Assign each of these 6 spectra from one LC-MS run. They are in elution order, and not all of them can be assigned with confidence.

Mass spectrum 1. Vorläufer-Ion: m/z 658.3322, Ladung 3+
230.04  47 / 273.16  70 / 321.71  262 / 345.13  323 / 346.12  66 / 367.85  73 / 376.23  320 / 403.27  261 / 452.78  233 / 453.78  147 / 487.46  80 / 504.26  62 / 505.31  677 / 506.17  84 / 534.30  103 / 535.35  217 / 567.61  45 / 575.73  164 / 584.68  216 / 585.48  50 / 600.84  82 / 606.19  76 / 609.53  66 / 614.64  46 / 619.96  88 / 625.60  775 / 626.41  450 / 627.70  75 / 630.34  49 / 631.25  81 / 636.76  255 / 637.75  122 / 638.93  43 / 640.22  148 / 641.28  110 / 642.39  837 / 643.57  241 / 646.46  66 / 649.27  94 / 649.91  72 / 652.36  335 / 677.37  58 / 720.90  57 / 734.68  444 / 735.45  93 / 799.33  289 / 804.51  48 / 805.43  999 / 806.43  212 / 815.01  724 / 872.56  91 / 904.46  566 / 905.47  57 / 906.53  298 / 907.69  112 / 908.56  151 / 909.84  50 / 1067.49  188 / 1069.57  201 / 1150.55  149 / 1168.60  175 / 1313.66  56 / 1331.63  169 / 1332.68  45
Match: [+229.1629]-N[+0.9840]C[+57.0215]TAGAVYTYHEK[+229.1629] [likely, 80%]; else other [unlikely, 20%]
Ion assignments: 376.23 (y1) | 505.31 (y2) | 642.39 (y3) | 321.71 (y3++) | 906.53 (y5) | 1069.57 (y6) | 535.35 (y6++) | 815.01 (y12++) | 345.13 (b1) | 606.19 (b3) | 677.37 (b4) | 904.46 (b7) | 452.78 (b7++) | 1067.49 (b8) | 534.30 (b8++) | 1331.63 (b10) | 799.33 (b12++) | 1313.66 (b10-H2O) | 403.27 (b6++ or y4++) | 575.73 (b9-H2O++ or y7-H2O++) | 584.68 (b9++ or y7++) | 649.27 (y9++ or a4) | 734.68 (b11++ or y11++) | 805.43 (y4 or b6) | 1168.60 (y7 or b9) | 652.36 (parent-H2O+++) | 506.17 (y2 M+1) | 643.57 (y3 M+1) | 905.47 (b7 M+1) | 907.69 (y5 M+1) | 1332.68 (b10 M+1)

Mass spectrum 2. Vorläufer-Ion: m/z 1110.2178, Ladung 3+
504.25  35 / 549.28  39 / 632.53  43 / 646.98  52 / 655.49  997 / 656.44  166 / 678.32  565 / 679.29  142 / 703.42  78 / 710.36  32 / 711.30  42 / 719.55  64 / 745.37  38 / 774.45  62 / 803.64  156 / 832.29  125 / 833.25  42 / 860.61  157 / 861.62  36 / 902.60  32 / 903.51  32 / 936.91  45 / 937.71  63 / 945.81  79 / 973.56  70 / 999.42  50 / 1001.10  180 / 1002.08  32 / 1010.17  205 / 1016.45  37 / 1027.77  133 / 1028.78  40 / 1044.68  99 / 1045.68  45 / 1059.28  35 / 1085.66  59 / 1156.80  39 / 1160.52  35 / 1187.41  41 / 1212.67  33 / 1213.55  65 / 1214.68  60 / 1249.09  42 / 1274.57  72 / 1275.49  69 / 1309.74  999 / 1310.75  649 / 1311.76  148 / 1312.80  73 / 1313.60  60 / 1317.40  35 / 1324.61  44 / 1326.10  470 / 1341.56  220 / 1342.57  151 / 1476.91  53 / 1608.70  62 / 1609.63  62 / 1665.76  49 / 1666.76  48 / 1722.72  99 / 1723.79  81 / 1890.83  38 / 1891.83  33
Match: [+229.1629]-DFGEPGPSSGNGGGYGGPAQPPAAAQAAQQK[+229.1629] isolated at M+1 [confident, 98%]
Modified residues: a TMT 6/10/11-plex tag on the N-terminus and a TMT 6/10/11-plex tag on K31; Molecular formula: C138[13C]8H221N39[15N]2O48
Ion assignments: 504.25 (y2) | 632.53 (y3) | 703.42 (y4) | 774.45 (y5) | 902.60 (y6) | 973.56 (y7) | 1044.68 (y8) | 1212.67 (y10) | 1309.74 (y11) | 655.49 (y11++) | 719.55 (y12++) | 803.64 (y14++) | 860.61 (y16++) | 1027.77 (y20++) | 1156.80 (y23++) | 1249.09 (y25++) | 1326.10 (y27++) | 549.28 (b3) | 678.32 (b4) | 1016.45 (b8) | 1160.52 (b10) | 1274.57 (b11) | 1608.70 (b15) | 1665.76 (b16) | 1722.72 (b17) | 1890.83 (b19) | 1010.17 (b20++) | 1213.55 (b25++) | 1476.91 (b30++) | 936.91 (b19-H2O++) | 1001.10 (b20-H2O++) | 832.29 (y15++ or b6) | 679.29 (b4 M+1) | 1045.68 (y8 M+1) | 1275.49 (b11 M+1) | 1310.75 (y11 M+1) | 1609.63 (b15 M+1) | 1666.76 (b16 M+1) | 1723.79 (b17 M+1) | 1891.83 (b19 M+1)

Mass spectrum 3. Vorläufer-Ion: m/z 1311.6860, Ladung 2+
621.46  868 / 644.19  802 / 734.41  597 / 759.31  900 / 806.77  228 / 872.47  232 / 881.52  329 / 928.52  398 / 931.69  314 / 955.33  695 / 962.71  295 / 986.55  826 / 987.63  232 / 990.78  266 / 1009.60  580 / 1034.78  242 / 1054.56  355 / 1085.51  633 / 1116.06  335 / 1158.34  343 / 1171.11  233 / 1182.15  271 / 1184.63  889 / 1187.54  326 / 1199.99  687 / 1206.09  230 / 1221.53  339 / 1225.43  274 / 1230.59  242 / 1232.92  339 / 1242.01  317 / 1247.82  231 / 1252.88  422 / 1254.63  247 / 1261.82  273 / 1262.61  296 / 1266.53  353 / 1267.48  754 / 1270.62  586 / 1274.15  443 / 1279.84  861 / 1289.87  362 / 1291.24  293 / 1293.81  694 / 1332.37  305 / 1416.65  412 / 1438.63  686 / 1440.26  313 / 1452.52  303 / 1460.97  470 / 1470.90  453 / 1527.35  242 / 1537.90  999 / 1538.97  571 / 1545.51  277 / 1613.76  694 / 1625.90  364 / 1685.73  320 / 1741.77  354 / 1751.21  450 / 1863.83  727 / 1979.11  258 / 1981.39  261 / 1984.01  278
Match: [+229.1629]-LGEDN[+0.9840]INVVEGNEQFISASK[+229.1629] [probable, 95%]
Modified residues: a TMT 6/10/11-plex tag on the N-terminus, deamidation on N5 and a TMT 6/10/11-plex tag on K20; Molecular formula: C108[13C]8H186N26[15N]2O40
Ion assignments: 621.46 (y4) | 734.41 (y5) | 881.52 (y6) | 1009.60 (y7) | 1252.88 (y9) | 1438.63 (y11) | 1537.90 (y12) | 1863.83 (y15) | 1979.11 (y16) | 644.19 (b4) | 759.31 (b5) | 872.47 (b6) | 986.55 (b7) | 1085.51 (b8) | 1184.63 (b9) | 1613.76 (b13) | 1741.77 (b14) | 1984.01 (b16-H2O) | 987.63 (b7 M+1) | 1538.97 (y12 M+1)

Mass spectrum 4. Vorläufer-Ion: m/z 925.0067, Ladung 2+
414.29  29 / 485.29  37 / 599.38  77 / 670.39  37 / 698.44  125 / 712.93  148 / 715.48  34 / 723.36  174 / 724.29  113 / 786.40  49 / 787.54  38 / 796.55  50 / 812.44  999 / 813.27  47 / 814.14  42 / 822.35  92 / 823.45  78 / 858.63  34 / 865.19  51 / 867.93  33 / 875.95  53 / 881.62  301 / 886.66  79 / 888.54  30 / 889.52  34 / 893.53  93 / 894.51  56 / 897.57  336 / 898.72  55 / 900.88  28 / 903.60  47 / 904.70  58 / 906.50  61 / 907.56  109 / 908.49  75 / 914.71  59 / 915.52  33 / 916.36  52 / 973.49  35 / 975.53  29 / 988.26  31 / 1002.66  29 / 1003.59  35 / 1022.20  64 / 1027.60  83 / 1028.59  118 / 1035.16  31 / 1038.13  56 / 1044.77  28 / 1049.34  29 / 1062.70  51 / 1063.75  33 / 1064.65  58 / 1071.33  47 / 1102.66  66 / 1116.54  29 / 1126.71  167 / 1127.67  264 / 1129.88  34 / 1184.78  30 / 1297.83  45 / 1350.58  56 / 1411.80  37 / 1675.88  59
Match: [+229.1629]-SVLDAAQIVGLNC[+47.9847]LR [unlikely, 35%]; else other [likely, 65%]
Ion assignments: 723.36 (y6) | 822.35 (y7) | 715.48 (b5) | 786.40 (b6) | 1027.60 (b8) | 1126.71 (b9) | 1116.54 (y10-H2O) | 698.44 (b5-NH3) | 897.57 (b7-NH3) | 898.72 (b7-NH3 M+1)

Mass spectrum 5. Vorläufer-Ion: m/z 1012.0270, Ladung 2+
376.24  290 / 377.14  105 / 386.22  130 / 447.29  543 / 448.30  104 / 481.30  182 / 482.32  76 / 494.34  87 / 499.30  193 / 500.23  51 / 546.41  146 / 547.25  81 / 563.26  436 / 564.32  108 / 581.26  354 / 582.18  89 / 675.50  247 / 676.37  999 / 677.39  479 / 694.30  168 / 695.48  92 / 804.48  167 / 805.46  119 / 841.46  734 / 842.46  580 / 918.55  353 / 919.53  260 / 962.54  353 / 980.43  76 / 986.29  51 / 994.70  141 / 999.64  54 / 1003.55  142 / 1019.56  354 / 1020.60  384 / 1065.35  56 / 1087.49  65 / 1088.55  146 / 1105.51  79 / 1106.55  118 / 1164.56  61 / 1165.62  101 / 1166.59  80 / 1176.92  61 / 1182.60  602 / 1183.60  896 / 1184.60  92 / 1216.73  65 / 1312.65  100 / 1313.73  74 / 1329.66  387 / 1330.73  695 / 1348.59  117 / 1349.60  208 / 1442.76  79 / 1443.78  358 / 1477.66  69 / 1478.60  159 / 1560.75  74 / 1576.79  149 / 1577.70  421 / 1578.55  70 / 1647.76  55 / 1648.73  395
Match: [+229.1629]-LC[+47.9847]SLFYTNEEVAK[+229.1629] [probable, 85%]; else other [unlikely, 15%]
Modified residues: a TMT 6/10/11-plex tag on the N-terminus, trioxidation on C2 and a TMT 6/10/11-plex tag on K13; Molecular formula: C84[13C]8H145N17[15N]2O29S
Ion assignments: 376.24 (y1) | 447.29 (y2) | 546.41 (y3) | 675.50 (y4) | 804.48 (y5) | 918.55 (y6) | 1019.56 (y7) | 1182.60 (y8) | 1329.66 (y9) | 1442.76 (y10) | 494.34 (b2) | 581.26 (b3) | 694.30 (b4) | 841.46 (b5) | 1105.51 (b7) | 1348.59 (b9) | 1477.66 (b10) | 1576.79 (b11) | 1647.76 (b12) | 1164.56 (y8-H2O) | 1165.62 (y8-NH3) | 1312.65 (y9-NH3) | 563.26 (b3-H2O) | 676.37 (b4-H2O) | 1087.49 (b7-H2O) | 377.14 (y1 M+1) | 448.30 (y2 M+1) | 564.32 (b3-H2O M+1) | 582.18 (b3 M+1) | 677.39 (b4-H2O M+1) | 695.48 (b4 M+1) | 919.53 (y6 M+1) | 1166.59 (y8-NH3 M+1) | 1313.73 (y9-NH3 M+1)

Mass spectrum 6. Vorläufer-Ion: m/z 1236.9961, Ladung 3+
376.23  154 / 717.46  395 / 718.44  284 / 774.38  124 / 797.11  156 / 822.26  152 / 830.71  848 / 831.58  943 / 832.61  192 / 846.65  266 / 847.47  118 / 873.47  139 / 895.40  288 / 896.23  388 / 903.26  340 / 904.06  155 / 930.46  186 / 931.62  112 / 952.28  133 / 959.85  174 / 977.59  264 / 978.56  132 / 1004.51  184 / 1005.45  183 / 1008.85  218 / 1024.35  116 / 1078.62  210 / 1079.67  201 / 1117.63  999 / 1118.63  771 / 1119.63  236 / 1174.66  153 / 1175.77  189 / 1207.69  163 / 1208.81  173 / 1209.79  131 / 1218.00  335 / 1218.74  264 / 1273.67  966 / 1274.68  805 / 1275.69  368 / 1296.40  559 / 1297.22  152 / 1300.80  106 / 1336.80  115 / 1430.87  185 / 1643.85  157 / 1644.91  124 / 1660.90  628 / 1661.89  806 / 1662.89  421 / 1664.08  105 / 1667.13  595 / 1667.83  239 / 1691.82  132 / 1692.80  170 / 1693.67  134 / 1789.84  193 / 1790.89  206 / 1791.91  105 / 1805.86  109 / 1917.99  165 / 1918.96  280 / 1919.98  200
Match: [+229.1629]-TSLLDNMIGVGDM[+15.9949]VLLEPLN[+0.9840]EETFINNLK[+229.1629] isolated at M+1 [possible, 55%]; else [+229.1629]-TSLLDNMIGVGDM[+15.9949]VLLEPLNEETFINNLK[+229.1629] isolated at M+2 [unlikely, 35%]
Ion assignments for the first candidate: 376.23 (y1) | 717.46 (y4) | 830.71 (y5) | 977.59 (y6) | 1078.62 (y7) | 1207.69 (y8) | 1336.80 (y9) | 1661.89 (y12) | 831.58 (y12++) | 896.23 (y13++) | 1218.00 (y19++) | 1296.40 (y21++) | 873.47 (b6) | 1004.51 (b7) | 1117.63 (b8) | 1174.66 (b9) | 1273.67 (b10) | 797.11 (b13++) | 1691.82 (b14) | 846.65 (b14++) | 903.26 (b15++) | 1917.99 (b16) | 959.85 (b16++) | 1024.35 (b17++) | 1667.13 (b28++) | 1643.85 (y12-H2O) | 1430.87 (b24-H2O++) | 978.56 (y6 M+1) | 1118.63 (b8 M+1) | 1274.68 (b10 M+1) | 1662.89 (y12 M+1) | 1692.80 (b14 M+1)

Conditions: The analysed material came from Homo sapiens. Recorded for this sample: fraction: 17. Enzymatic digestion was performed using trypsin. Precursors were fragmented using CID; instrument: Orbitrap Fusion Lumos. The fragment scans are low resolution (about ±0.5 m/z).